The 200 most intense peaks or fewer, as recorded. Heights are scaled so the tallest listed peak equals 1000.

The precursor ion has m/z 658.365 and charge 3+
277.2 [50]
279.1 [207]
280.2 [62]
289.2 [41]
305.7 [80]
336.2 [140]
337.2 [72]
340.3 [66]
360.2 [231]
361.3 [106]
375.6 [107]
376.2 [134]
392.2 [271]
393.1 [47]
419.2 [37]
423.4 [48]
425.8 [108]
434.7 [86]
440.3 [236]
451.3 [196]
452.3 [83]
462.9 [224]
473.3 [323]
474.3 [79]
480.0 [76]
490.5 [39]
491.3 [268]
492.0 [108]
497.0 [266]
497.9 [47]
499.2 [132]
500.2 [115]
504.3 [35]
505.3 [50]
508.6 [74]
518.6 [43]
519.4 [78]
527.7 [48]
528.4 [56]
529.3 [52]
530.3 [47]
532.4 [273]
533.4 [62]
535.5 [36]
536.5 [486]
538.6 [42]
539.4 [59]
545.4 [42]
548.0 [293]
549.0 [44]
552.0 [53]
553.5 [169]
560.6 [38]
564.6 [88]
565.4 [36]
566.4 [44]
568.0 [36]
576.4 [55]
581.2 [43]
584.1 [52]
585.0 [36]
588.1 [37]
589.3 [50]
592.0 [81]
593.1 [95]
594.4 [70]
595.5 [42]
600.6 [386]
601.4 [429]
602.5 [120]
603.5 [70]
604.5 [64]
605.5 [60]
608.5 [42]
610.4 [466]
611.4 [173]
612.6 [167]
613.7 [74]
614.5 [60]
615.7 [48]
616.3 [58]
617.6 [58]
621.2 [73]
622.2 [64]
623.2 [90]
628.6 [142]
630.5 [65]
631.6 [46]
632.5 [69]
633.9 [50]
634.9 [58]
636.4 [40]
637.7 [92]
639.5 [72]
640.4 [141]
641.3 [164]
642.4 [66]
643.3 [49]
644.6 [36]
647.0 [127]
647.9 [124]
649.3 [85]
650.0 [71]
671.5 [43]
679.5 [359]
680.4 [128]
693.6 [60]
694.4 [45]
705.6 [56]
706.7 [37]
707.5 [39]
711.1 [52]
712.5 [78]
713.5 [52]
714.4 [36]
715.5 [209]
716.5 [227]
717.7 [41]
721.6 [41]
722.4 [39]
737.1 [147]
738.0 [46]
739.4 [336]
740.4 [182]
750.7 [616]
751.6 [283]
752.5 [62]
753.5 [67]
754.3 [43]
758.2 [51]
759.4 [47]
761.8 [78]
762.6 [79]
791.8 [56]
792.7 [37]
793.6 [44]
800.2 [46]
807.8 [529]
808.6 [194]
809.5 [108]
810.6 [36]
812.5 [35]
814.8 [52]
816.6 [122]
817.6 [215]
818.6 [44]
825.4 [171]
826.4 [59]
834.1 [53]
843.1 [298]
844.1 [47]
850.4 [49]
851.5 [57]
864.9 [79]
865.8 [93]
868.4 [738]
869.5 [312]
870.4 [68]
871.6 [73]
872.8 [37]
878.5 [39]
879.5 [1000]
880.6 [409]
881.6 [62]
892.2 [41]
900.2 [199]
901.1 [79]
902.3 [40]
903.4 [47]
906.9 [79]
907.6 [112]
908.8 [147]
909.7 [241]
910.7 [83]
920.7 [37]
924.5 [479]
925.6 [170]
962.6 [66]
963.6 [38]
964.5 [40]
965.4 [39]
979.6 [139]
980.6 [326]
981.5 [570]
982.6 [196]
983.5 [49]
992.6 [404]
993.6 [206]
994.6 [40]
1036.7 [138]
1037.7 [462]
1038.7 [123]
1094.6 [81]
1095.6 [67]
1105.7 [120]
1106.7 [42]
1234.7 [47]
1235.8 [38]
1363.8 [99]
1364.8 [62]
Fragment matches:
ion	m/z
b5	879.5
y7	868.4
y8	981.5
b11 2+	807.8
y5	610.4
b5 isotope	880.6
b6	992.6
b3	679.5
y6	739.4
y4	473.3
y7 isotope	869.5
b12 2+	843.1
y9 2+	548.0
b2	532.4
y8 2+	491.3
y3	360.2
b6 isotope	993.6
b13 2+	900.2
y8 isotope	982.6
y6 isotope	740.4
y5 isotope	611.4
b7 2+	553.5
b3 isotope	680.4
b7	1105.7
b9	1363.8
y7 2+	434.7
y9	1094.6
y4 isotope	474.3
y9 isotope	1095.6
b2 isotope	533.4
b9 isotope	1364.8
b8	1234.7
b7 isotope	1106.7
y2	289.2
b8 isotope	1235.8
b1	419.2
Possible peptides:
1. [+304.2071]-NLFAEIIEEHLANR | very strong, 99%
Molecular formula: C82[13C]7H142N22[15N]2O26
Monoisotopic mass: 1972.0703 Da
Intensity explained: 36%
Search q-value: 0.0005
Protein: Histone PARylation factor 1 (HPF1, Q9NWY4)
Protein positions: 323-336
Taxon: Homo sapiens
Neutral mass: 1972.073 Da
Order taken from the database: A4-E5

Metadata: organism=Homo sapiens. Sample details: material: retina (macular punch inferior to fovea); mixed in multiplex: post-mortem interval 12 h and 18 h, 7 donors; fraction: high pH fraction 30% acetonitrile. Protease used: trypsin. The instrument in this experiment was Orbitrap Eclipse; ions were fragmented by CID. Fragment m/z values are accurate only to about 0.5.